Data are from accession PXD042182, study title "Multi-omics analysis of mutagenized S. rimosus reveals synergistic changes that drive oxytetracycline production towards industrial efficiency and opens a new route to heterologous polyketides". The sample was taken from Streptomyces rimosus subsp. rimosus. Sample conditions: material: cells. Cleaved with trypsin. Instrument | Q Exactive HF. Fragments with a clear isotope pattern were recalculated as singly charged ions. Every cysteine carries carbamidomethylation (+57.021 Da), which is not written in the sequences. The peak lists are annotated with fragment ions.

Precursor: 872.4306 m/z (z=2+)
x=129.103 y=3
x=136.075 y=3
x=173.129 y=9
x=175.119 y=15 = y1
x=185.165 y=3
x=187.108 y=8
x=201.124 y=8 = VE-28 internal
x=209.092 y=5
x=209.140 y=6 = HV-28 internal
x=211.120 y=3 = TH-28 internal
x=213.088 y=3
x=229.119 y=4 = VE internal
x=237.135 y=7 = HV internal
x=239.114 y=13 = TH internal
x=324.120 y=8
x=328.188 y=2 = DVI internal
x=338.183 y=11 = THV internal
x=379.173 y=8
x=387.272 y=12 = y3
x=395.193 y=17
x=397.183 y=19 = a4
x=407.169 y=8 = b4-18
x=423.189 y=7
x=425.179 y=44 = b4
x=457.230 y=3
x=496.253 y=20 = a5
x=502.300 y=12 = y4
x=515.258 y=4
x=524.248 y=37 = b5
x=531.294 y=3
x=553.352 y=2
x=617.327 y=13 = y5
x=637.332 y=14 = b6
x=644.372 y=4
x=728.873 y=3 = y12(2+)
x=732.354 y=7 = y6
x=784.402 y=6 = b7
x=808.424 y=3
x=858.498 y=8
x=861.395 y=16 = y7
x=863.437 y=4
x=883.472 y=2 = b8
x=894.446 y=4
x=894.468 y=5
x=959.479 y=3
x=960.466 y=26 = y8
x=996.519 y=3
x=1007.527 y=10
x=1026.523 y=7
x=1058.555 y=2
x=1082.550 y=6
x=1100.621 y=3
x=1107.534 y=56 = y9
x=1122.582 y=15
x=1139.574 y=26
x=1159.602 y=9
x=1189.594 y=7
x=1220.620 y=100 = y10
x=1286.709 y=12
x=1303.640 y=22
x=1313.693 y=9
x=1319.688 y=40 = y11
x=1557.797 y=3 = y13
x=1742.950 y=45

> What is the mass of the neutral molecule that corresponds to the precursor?
A neutral mass of 1742.847 Da follows from (m/z − 1.00728) × 2.

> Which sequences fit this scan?
ADTHVLFVEDDDVIR (firm, 99%)

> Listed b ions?
b4, b5, b6, b7 and b8.

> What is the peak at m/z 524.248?
At m/z 524.248: b5, corresponding to the first 5 residues (ADTHV), charge 1+.

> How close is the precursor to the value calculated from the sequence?
The calculated m/z equals 872.4310; accordingly, the error equals -0.5 ppm.

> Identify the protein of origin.
Transcriptional regulatory protein CseB (cseB, A0ABY3Z180), residues 2 to 16.